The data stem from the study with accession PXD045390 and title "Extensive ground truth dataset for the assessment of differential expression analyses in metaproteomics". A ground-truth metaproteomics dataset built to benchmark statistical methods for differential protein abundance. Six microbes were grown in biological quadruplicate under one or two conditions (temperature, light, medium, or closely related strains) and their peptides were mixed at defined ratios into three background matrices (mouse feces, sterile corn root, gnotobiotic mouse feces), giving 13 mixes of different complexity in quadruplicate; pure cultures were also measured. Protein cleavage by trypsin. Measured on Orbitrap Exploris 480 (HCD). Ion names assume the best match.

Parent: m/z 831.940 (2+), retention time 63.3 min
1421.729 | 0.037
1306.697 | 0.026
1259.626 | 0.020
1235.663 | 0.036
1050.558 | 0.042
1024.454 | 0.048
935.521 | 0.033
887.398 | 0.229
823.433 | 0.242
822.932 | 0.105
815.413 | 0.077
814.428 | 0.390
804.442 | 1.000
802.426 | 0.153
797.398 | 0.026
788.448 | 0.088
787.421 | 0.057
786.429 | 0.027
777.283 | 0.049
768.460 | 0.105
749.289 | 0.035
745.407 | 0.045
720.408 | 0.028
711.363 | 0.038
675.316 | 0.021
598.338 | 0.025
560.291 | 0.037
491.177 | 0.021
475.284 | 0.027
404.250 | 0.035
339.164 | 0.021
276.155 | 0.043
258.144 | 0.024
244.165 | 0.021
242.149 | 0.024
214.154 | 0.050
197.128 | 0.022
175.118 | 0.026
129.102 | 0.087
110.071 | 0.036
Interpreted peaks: y1-H2O 129.102, a2 214.154, b2 242.149, y2-H2O 258.144, y2 276.155, b3-H2O 339.164, y3 404.250, y4 475.284, y13++ 711.363, y7 788.448, precursor-H2O++ 822.932, precursor-NH3++ 823.433, y8 935.521, y9 1050.558, y11 1235.663, b12 1259.626, y12 1306.697, y13 1421.729
Rank 1: QLDAGKDFAELAKEK
Confidence: 99%
Mods: none
Backbone bonds with an ion: 9 of 14
Measured neutral mass: 1661.865 Da
Residues the ladder does not order: Q1-L2, G5-K6, A9-L11, E14-K15